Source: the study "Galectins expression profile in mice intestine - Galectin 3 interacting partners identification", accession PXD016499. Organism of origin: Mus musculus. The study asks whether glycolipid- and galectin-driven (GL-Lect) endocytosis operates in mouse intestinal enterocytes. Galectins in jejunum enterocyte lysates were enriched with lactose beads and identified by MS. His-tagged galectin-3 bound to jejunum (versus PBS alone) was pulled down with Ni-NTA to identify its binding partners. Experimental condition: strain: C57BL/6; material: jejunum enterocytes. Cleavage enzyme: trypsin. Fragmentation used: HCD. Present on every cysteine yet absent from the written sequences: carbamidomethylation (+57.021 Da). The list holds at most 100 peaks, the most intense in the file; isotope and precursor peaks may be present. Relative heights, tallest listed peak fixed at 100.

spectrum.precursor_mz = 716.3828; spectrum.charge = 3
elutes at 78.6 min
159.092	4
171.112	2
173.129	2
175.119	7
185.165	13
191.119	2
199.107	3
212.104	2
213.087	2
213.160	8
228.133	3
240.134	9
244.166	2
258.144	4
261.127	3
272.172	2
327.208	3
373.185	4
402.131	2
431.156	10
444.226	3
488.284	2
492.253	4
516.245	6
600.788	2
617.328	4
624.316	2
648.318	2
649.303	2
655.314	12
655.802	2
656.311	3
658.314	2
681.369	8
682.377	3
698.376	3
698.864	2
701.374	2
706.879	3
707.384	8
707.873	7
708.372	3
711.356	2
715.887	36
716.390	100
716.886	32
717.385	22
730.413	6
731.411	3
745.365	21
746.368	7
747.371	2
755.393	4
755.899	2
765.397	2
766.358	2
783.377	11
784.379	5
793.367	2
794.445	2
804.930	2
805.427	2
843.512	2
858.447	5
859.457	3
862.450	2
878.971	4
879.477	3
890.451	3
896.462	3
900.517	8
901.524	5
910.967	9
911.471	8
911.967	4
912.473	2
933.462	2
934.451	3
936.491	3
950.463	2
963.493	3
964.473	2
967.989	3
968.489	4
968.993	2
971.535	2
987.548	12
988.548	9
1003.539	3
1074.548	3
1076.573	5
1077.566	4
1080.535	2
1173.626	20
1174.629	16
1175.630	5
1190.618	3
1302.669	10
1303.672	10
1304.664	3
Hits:
1) VINPDVGSGLSHLLPPAM(ox)SAR (confidence 0.99)
Chemical formula: C93H155N27O29S; Error: +2.8 ppm; Intensity explained: 24%; Protein match: Coiled-coil domain-containing protein 22 (Ccdc22, Q9JIG7)
Peaks accounted for: 745.365 y7, 185.165 a2, 240.134 internal-SGL-H2O, 910.967 y18++, 681.369 y7-CH4SO, 911.471 y18++ 13C, 213.160 b2, 746.368 y7 13C, 175.119 y1, 858.447 y8, 968.489 y19++ 13C, 878.971 y18-CH4SO++, 911.967 y18++ 13C2, 755.393 y15++, 373.185 y7++, 258.144 internal-SGL, 879.477 y18-CH4SO++ 13C, 967.989 y19++, 682.377 y7-CH4SO 13C, 859.457 y8 13C, 755.899 y15++ 13C, 862.450 y17++, 747.371 y7 13C2, 912.473 y18++ 13C3, 968.993 y19++ 13C2, 971.535 y9, 648.318 y6, 804.930 y16++, 805.427 y16++ 13C